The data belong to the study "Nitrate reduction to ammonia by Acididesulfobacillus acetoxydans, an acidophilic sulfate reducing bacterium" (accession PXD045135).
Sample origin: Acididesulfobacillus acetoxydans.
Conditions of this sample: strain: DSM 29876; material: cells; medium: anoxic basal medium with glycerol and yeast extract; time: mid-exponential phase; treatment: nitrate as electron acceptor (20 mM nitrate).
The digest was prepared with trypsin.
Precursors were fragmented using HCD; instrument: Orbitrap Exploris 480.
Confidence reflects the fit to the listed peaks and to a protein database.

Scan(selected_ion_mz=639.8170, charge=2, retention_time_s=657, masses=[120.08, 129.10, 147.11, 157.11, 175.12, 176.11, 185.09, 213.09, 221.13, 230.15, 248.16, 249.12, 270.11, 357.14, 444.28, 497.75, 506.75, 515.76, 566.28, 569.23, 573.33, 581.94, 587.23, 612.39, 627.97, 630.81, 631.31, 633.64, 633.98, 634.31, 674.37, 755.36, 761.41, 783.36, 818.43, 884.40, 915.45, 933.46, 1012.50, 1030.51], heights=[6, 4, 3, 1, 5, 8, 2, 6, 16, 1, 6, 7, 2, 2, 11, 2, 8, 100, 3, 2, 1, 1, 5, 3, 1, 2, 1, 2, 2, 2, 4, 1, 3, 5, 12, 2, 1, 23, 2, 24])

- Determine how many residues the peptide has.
  12 residues in total.

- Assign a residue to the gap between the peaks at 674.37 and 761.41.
  Delta = 87.04; match: serine (S) (residue mass 87.03).

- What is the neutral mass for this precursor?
  Multiplying (m/z − 1.00728) by 2 gives a neutral mass of 1277.619 Da.

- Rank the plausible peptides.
  FTPN(deam)GSTEPVTK, 99%

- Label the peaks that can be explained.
  120.08 (immonium F), 129.10 (y1-H2O), 147.11 (y1), 185.09 (PN(deam)-CO internal), 213.09 (PN(deam) internal), 221.13 (a2), 230.15 (y2-H2O), 248.16 (y2), 249.12 (b2), 270.11 (PN(deam)G internal), 357.14 (PN(deam)GS internal), 444.28 (y4), 506.75 (y10-H2O^2+), 515.76 (y10^2+), 566.28 (y11^2+), 573.33 (y5), 587.23 (PN(deam)GSTE internal), 630.81 (precursor-H2O^2+), 631.31 (precursor-NH3^2+), 674.37 (y6), 761.41 (y7), 818.43 (y8), 915.45 (y9-H2O), 933.46 (y9), 1012.50 (y10-H2O), 1030.51 (y10)

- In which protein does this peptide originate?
  Large ribosomal subunit protein uL22 (rplV, A0A8S0XAN2), residues 38 to 49.